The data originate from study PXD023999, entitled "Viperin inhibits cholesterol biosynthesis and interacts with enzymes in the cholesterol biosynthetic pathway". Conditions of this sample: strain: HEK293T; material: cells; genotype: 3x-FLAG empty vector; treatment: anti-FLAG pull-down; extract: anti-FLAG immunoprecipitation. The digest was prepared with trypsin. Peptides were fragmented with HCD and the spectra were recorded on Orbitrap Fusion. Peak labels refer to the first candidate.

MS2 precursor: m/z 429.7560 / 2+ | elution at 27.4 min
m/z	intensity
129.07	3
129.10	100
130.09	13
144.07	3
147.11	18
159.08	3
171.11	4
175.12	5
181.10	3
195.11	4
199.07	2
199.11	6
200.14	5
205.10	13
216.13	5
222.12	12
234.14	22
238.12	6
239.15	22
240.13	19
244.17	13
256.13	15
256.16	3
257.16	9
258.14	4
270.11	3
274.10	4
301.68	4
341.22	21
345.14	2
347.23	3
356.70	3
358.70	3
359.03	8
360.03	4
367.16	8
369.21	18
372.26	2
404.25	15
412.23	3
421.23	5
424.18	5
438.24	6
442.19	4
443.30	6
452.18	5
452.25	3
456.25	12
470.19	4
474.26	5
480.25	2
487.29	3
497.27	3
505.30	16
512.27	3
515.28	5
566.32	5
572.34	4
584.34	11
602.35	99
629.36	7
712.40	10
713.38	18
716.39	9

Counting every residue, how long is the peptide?
The peptide has 8 residues.

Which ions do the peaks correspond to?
{"y1-H2O": 129.10, "y1-NH3": 130.09, "y1": 147.11, "internal-TG": 159.08, "internal-GL": 171.11, "internal-PT-H2O": 181.10, "internal-PT": 199.11, "y2-H2O": 216.13, "y2": 234.14, "internal-PTG-H2O": 238.12, "b2-H2O": 239.15, "b2-NH3": 240.13, "internal-PTG": 256.13, "b2": 257.16, "internal-GLS": 258.14, "y6++": 301.68, "y3": 347.23, "b7++": 356.70, "internal-PTGL": 369.21, "y4": 404.25, "b4-NH3": 438.24, "y5-H2O": 487.29, "y5": 505.30, "y6-H2O": 584.34, "y6": 602.35, "b7": 712.40, "y7-NH3": 713.38}

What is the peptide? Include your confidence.
KQPTGLSK 99%

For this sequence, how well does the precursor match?
From the calculated m/z, 429.7558, an error of +0.4 ppm follows.